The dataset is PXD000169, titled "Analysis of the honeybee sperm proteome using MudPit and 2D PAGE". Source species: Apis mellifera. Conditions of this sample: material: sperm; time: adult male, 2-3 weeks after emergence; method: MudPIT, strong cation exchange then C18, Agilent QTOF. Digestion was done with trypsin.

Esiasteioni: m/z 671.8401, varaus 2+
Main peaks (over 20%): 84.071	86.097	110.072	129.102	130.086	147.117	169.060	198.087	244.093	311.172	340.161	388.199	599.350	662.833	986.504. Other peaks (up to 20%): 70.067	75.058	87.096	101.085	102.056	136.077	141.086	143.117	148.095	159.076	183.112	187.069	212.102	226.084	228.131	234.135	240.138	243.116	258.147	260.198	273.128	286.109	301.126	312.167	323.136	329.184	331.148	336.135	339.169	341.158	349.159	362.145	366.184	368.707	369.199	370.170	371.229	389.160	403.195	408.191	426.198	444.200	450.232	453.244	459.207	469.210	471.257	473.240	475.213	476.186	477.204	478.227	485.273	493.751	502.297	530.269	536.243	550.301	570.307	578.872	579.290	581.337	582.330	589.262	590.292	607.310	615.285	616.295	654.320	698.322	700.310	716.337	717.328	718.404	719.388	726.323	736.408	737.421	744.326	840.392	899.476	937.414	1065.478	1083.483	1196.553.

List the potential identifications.
EGGISYHPNQLK (near certain)

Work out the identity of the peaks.
147.117 y1; 260.198 y2; 502.297 y4; 599.350 y5; 736.408 y6; 368.707 y6++; 899.476 y7; 450.232 y7++; 986.504 y8; 493.751 y8++; 550.301 y9++; 607.310 y11++; 187.069 b2; 244.093 b3; 444.200 b5; 744.326 b7; 478.227 b9++; 1083.483 b10; 1196.553 b11; 129.102 y1-H2O; 130.086 y1-NH3; 371.229 y3-NH3; 485.273 y4-NH3; 582.330 y5-NH3; 719.388 y6-NH3; 570.307 y10-NH3++; 169.060 b2-H2O; 226.084 b3-H2O; 339.169 b4-H2O; 426.198 b5-H2O; 589.262 b6-H2O; 726.323 b7-H2O; 937.414 b9-H2O; 469.210 b9-H2O++; 1065.478 b10-H2O; 590.292 b11-NH3++; 102.056 a1; 159.076 a2; 716.337 a7; 662.833 parent-H2O++; 212.102 int PN; 228.131 int GGI; 240.138 int GIS-H2O; 258.147 int GIS; 301.126 int YH; 340.161 int PNQ; 349.159 int HPN; 453.244 int PNQL; 70.067 immonium P; 86.097 immonium L/I; 110.072 immonium H; 136.077 immonium Y; 717.328 a7 M+1; 737.421 y6 M+1

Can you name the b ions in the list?
b2, b3, b5, b7, b9, b10 and b11.